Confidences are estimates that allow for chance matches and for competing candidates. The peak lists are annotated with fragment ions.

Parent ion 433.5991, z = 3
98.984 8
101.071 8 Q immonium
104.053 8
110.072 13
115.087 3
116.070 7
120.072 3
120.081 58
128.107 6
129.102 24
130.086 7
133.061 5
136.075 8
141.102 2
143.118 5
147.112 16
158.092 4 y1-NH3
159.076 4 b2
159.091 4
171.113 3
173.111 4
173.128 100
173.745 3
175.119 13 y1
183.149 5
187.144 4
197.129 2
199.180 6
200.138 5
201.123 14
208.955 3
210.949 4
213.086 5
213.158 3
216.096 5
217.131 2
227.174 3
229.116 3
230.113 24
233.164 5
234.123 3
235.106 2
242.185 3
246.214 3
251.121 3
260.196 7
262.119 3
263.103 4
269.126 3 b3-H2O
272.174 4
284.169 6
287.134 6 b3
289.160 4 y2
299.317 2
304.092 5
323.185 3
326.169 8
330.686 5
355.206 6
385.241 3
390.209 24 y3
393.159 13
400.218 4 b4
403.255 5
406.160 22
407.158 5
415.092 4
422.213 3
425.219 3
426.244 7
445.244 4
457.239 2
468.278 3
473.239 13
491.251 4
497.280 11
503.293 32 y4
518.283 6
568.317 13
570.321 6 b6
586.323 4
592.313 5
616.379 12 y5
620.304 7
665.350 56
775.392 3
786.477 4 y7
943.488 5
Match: ASQILGIILTNR (confidence 0.90)
Theoretical neutral mass: 1297.7718 Da
Error: +2.8 ppm
Share of listed intensity explained: 16%
Bond coverage: 10 of 11
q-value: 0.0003
Residues the ladder does not order: A1-S2
Looks chimeric with: FPIDFLAAAAHK, 3+, precursor 434.24. Ions: y1 147.11, y2 284.17, y3 355.21, y4 426.24, b4 473.24, y5 497.28, y6 568.32, b5 620.30

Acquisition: The sample under study is from Maribacter sp. MAR_2009_72. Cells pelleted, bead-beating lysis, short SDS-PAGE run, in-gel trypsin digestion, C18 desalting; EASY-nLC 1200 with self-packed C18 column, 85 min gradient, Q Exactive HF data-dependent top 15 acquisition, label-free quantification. Experimental condition: strain: MAR_2009_72 (DSM 29384); material: cells; medium: HaHa_100V with 0.3 g/L casamino acids; treatment: galactose; dose: 2 g/L; time: harvest at OD600 0.25. Enzyme: trypsin. Acquisition details: instrument Q Exactive HF, fragmentation HCD.